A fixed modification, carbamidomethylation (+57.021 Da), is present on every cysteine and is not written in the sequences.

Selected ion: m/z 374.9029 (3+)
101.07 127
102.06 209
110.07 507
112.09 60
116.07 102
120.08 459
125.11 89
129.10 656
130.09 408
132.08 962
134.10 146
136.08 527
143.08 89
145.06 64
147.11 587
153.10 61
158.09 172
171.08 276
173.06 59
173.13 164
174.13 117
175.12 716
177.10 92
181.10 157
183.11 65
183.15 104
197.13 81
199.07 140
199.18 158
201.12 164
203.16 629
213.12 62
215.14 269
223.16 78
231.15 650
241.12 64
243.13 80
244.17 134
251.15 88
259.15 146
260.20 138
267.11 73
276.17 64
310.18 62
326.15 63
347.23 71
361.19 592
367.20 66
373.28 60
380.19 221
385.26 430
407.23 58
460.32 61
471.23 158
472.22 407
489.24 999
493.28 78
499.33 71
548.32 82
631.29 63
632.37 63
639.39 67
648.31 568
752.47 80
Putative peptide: KEIIEHIIK
ID confidence: fairly confident
Not ruled out: none close
Mods: none; Chemical formula: C52H91N13O14; Error: +5.4 ppm; Bonds covered: 5 of 8; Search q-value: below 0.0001; From protein: S-adenosylmethionine synthase (sam2, G1UAC4); Residues: 210-218; Protein's organism: Candida albicans; Precursor neutral mass: 1121.687 Da; Residues the ladder does not order: K1-I3, E5-H6
Fragment matches:
101.07 127 ?
102.06 209 imm E
110.07 507 imm H
112.09 60 ?
116.07 102 ?
120.08 459 ?
125.11 89 ?
129.10 656 y1-H2O
130.09 408 y1-NH3
132.08 962 ?
134.10 146 ?
136.08 527 ?
143.08 89 ?
145.06 64 ?
147.11 587 y1
153.10 61 ?
158.09 172 ?
171.08 276 ?
173.06 59 ?
173.13 164 ?
174.13 117 ?
175.12 716 ?
177.10 92 ?
181.10 157 ?
183.11 65 ?
183.15 104 ?
197.13 81 ?
199.07 140 ?
199.18 158 ?
201.12 164 ?
203.16 629 ?
213.12 62 ?
215.14 269 ?
223.16 78 ?
231.15 650 ?
241.12 64 b2-NH3
243.13 80 ?
244.17 134 ?
251.15 88 ?
259.15 146 ?
260.20 138 y2
267.11 73 ?
276.17 64 ?
310.18 62 ?
326.15 63 ?
347.23 71 ?
361.19 592 ?
367.20 66 b6-NH3++
373.28 60 y3
380.19 221 ?
385.26 430 ?
407.23 58 ?
460.32 61 ?
471.23 158 ?
472.22 407 ?
489.24 999 ?
493.28 78 ?
499.33 71 ?
548.32 82 ?
631.29 63 ?
632.37 63 ?
639.39 67 y5
648.31 568 ?
752.47 80 y6

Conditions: Origin (species): Candida albicans. Experimental condition: material: isolated mitochondria; extract: FASP trypsin digest. Digestion protease: trypsin. Acquired on LTQ Orbitrap Elite with HCD.